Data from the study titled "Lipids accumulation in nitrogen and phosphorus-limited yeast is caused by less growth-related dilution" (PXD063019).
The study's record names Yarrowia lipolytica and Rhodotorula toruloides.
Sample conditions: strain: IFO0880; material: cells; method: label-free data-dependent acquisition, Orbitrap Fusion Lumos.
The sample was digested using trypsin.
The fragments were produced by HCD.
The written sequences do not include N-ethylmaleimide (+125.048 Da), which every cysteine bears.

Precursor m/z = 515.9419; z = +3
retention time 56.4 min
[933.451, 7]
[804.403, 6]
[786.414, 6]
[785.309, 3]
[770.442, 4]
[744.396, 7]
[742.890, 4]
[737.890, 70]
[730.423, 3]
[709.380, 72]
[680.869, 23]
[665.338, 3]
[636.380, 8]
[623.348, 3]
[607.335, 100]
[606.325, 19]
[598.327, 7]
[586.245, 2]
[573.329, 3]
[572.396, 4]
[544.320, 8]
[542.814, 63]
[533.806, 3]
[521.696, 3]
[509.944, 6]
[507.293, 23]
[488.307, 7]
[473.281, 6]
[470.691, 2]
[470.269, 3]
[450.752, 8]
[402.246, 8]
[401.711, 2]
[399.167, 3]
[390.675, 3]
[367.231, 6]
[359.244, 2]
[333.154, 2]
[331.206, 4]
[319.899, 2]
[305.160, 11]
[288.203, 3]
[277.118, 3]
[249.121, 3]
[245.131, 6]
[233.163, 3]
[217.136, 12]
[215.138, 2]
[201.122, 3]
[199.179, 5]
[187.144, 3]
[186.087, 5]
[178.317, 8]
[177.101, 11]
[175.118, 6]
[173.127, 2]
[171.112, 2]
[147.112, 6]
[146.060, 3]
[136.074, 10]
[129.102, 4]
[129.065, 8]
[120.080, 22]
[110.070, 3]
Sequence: AGGFEALRAEAAAVGR 99%
Elemental formula: C66H108N22O21
Error: -1.3 ppm
Intensity explained: 72%
Bond coverage: 13 of 15
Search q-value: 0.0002
Order not shown by the fragments: A9-E10, V14-G15
Peak identities:
175.118: y1
331.206: y3
402.246: y4
473.281: y5
544.320: y6
744.396: y8
450.752: y9++
507.293: y10++
542.814: y11++
607.335: y12++
680.869: y13++
709.380: y14++
737.890: y15++
129.065: b2
186.087: b3
333.154: b4
401.711: b8++
533.806: y11-H2O++
598.327: y12-H2O++
305.160: a4
509.944: precursor-H2O+++
171.112: AV internal
249.121: FE-CO internal
277.118: FE internal
470.269: EALR internal
120.080: imm F